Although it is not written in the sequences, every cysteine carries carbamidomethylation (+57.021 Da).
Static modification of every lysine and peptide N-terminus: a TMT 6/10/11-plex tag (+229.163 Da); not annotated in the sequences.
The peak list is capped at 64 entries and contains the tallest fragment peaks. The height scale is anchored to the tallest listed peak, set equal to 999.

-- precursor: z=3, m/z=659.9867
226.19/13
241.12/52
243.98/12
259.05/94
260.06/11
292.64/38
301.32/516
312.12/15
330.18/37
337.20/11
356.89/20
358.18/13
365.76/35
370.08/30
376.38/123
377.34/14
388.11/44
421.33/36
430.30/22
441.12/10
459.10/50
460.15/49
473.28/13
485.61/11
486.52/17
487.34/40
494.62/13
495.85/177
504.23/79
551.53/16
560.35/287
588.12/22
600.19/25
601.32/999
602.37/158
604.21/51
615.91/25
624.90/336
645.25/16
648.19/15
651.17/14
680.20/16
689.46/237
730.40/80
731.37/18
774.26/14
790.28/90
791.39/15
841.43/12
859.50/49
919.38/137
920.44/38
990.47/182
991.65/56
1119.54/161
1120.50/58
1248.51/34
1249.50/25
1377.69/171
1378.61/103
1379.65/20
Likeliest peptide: QDMGEEAEEEPQK, probability 0.99
Modified residues: only the fixed ones | Elemental formula: C76[13C]8H134N18[15N]2O32S | Mass error: -1.0 ppm | Protein match: Band 4.1-like protein 2 (EPB41L2, O43491) | Protein positions: 836-848 | Organism: Homo sapiens | Residues whose order the peaks leave open: Q1-M3, G4-E5
Explained peaks:
- y1, 376.38
- y2, 504.23
- y3, 601.32
- y3 2+, 301.32
- y4, 730.40
- y4 2+, 365.76
- y5, 859.50
- y5 2+, 430.30
- b3, 604.21
- b5, 790.28
- b6, 919.38
- b7, 990.47
- b7 2+, 495.85
- b8, 1119.54
- b8 2+, 560.35
- b9, 1248.51
- b9 2+, 624.90
- b10, 1377.69
- b10 2+, 689.46
- b9-H2O 2+, 615.91
- a1, 330.18
- y1 13C, 377.34
- y3 13C, 602.37
- y4 13C, 731.37
- b5 13C, 791.39
- b6 13C, 920.44
- b7 13C, 991.65
- b8 13C, 1120.50
- b9 13C, 1249.50
- b10 13C, 1378.61

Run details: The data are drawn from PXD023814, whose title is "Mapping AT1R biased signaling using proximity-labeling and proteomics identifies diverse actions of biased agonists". The sample derives from Homo sapiens. Sample details: material: cells (streptavidin-enriched proximity-labeled proteins); genotype: doxycycline-inducible AT1R-APEX overexpression; extract: biotin-streptavidin enrichment; method: TMT multiplexed labeling, Orbitrap. Proteins were subjected to digestion with trypsin. How were the ions fragmented? By CID. Fragment tolerance: 0.5 m/z.